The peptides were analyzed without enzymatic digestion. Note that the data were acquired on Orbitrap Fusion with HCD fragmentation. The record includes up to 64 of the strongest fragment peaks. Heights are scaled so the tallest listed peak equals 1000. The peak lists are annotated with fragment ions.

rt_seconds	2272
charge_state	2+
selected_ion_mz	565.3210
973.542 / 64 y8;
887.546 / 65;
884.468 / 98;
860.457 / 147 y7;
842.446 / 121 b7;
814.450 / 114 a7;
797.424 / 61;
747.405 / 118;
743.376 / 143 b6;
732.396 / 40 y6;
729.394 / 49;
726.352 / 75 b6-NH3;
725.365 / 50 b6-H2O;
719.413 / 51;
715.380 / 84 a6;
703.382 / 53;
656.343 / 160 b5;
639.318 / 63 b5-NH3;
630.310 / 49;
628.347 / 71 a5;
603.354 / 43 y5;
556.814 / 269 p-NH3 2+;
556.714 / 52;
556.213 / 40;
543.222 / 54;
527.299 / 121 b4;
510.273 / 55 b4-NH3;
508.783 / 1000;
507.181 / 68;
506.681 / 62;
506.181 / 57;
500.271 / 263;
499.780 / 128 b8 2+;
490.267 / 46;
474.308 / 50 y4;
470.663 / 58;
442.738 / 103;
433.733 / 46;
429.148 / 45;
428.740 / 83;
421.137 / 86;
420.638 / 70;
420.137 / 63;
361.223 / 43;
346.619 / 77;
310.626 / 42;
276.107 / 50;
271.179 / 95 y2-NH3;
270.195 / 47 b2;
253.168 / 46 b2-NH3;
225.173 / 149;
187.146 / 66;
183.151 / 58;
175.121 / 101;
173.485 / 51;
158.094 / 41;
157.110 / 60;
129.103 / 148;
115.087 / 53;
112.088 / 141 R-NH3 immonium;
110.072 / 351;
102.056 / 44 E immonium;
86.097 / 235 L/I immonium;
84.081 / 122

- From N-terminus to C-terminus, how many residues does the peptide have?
  A total of 9 residues.

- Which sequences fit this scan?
  RLQEESVRL - very strong

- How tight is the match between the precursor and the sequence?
  Calculated m/z: 565.3198; error: +2.1 ppm.

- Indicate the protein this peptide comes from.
  Polypeptide N-acetylgalactosaminyltransferase 12 (GALNT12, Q8IXK2), residues 92 to 100.

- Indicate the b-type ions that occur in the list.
  b2, b4, b5, b6, b7 and b8.

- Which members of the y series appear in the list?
  y4, y5, y6, y7 and y8.